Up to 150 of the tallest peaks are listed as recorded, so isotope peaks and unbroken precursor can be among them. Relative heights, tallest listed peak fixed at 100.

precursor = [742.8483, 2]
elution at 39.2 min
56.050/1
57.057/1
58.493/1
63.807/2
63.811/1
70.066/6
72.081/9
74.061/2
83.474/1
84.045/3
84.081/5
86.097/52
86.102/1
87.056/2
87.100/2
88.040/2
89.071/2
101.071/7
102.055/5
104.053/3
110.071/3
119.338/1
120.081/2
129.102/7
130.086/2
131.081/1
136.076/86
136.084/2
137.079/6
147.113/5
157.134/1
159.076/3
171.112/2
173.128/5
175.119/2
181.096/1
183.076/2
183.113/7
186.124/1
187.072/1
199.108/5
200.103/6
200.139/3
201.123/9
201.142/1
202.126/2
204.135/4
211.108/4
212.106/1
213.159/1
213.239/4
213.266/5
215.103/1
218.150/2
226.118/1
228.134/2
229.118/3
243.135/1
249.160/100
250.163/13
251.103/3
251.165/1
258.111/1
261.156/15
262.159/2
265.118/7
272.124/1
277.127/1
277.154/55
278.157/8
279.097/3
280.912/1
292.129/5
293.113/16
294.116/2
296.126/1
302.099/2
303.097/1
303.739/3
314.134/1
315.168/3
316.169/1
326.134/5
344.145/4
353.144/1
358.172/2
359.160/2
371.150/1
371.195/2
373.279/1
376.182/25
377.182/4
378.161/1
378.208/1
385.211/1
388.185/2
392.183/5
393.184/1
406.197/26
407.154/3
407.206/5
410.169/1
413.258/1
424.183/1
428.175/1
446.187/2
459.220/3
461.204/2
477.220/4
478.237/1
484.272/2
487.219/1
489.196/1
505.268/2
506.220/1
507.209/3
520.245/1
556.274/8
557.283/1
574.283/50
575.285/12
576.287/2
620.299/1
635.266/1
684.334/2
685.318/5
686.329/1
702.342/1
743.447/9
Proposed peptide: LYEVDYQPTN[Deamidated]GGK [0.99]
Modified residues: deamidation on N10 | Formula: C66H97N15O24 | Calculated mass: 1483.6831 Da | Matched intensity: 83% | Cleavages seen: 9 of 12 | Taxon: Fructobacillus tropaeoli | Measured neutral mass: 1483.682 Da
Peak assignments: y1 +K (147.11), y2 +G (204.14), y3 +G (261.16), y4 +N[Deamidated] (376.18), y6 +PT (574.28), y7 +Q (702.34), b2 +LY (277.15), b3 +E (406.20), b4 +V (505.27), y1-18 (129.10), y1-17 (130.09), y2-18 (186.12), y4-18 (358.17), y5-18 (459.22), y6-18 (556.27), y7-18 (684.33), y7-17 (685.32), b3-18 (388.19), a2 (249.16), internal PT-28 (171.11), internal PT-18 (181.10), internal PT (199.11), internal EV-28 (201.12), internal EV-18 (211.11), internal VD (215.10), internal QP (226.12), internal EV (229.12), internal DY-28 (251.10), internal YE-28 (265.12), internal DY (279.10), internal YQ (292.13), internal YE (293.11), internal PTN[Deamidated]-18 (296.13), internal PTN[Deamidated] (314.13), internal EVD-18 (326.13), internal EVD (344.15), internal YEV (392.18), internal DYQ (407.15), internal PTN[Deamidated]GG (428.18), internal YEVD (507.21), imm P (70.07), imm V (72.08), imm T (74.06), imm E-18 (84.05), imm K-17 (84.08), imm L/I (86.10), imm D (88.04), imm Q (101.07), imm E (102.06), imm Y (136.08), imm L/I isotope (87.10), imm Y isotope (137.08), internal EV-28 isotope (202.13), a2 isotope (250.16), a2 2nd isotope (251.17), y3 isotope (262.16), b2 isotope (278.16), internal YE isotope (294.12), y4 isotope (377.18), internal YEV isotope (393.18), y6 isotope (575.29), y6 2nd isotope (576.29)

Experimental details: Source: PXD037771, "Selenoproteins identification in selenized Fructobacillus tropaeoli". In terms of species, the sample is from Fructobacillus tropaeoli. Conditions of this sample: strain: CRL 2034; material: cell-free extract; medium: MRSf; time: 24 h growth; extract: size-exclusion chromatography selenium peak fraction, trypsin digest. Proteolysis was carried out with trypsin. Fragment spectra were generated by HCD and measured on Q Exactive HF.